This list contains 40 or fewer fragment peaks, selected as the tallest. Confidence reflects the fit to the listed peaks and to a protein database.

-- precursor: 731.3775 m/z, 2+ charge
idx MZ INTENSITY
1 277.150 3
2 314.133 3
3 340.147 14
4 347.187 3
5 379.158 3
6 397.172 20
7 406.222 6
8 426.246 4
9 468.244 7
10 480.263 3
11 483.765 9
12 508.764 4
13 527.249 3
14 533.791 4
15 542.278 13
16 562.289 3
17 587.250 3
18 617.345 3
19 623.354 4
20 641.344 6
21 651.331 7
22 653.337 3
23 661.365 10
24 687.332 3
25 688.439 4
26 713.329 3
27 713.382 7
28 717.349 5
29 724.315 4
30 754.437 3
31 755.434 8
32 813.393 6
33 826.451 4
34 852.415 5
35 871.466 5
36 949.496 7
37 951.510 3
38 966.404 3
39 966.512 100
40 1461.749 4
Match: [Gln->pyro-Glu]-QVEGVPDLVHVMR (0.99)
Calculated mass: 1460.7446 Da | Precursor error: -2.8 ppm | Intensity explained: 61% | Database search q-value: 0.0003 | Source protein: Protein phosphatase 1A (Ppm1a, P49443) | Taxon: Mus musculus | Neutral mass: 1460.740 Da
Interpreted peaks: b3 340.147; b4-H2O 379.158; b4 397.172; y8(2+) 483.765; y4 542.278; y5 641.344; PDLVHV internal 661.365; y6 754.437; y8-NH3 949.496; y8 966.512; precursor 1461.749

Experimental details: The specimen is from Mus musculus. Conditions of this sample: material: sperm from caudal epididymis; time: 8 weeks old; multiplexed genotypes: Tmem232 knockout and wild type. Digestion: trypsin. Spectrometer: timsTOF Pro. Where isotope peaks gave a fragment's charge, it was converted to its singly charged m/z.